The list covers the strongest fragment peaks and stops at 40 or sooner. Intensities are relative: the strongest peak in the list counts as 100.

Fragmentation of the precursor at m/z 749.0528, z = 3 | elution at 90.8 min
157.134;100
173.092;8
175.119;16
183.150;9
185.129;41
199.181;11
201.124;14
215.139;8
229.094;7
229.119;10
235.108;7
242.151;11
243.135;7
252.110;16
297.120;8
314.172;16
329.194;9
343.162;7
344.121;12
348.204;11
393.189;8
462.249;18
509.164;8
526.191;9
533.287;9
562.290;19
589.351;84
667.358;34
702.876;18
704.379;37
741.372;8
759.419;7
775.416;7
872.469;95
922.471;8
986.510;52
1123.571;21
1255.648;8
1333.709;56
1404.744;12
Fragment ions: 175.119 = y1; 589.351 = y5; 704.379 = y6; 775.416 = y7; 872.469 = y8; 986.510 = y9; 1123.571 = y10; 562.290 = y10^2; 1333.709 = y12; 667.358 = y12^2; 1404.744 = y13; 702.876 = y13^2; 759.419 = y14^2; 185.129 = b2; 314.172 = b3; 922.471 = y17-NH3^2; 157.134 = a2; 201.124 = int(DL-CO); 215.139 = int(IE-CO); 229.094 = int(NN); 229.119 = int(DL); 243.135 = int(IE); 252.110 = int(HN); 343.162 = int(NDL); 344.121 = int(NND); 348.204 = int(PLH); 462.249 = int(PLHN)
Shortlist: {"AIEANNDLAPLHNPAN[+0.9840]LMGIR": 0.99}
Modifications: deamidation on N16 | Calculated mass: 2244.1321 Da | Error: +2.0 ppm | Bond coverage: 12 of 20 | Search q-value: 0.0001 | Source protein: Acetate kinase (ackA, Q8RED7) | Position in protein: 113-133 | Species: Fusobacterium nucleatum

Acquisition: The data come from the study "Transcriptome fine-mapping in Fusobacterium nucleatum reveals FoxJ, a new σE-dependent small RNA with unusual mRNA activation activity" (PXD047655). The sample was sourced from Fusobacterium nucleatum subsp. nucleatum ATCC 23726. Recorded for this sample: strain: ATCC 23726; material: cells; genome: NZ_CP028109.1. Proteins were proteolysed with trypsin. Which instrument and fragmentation? Orbitrap Fusion and HCD.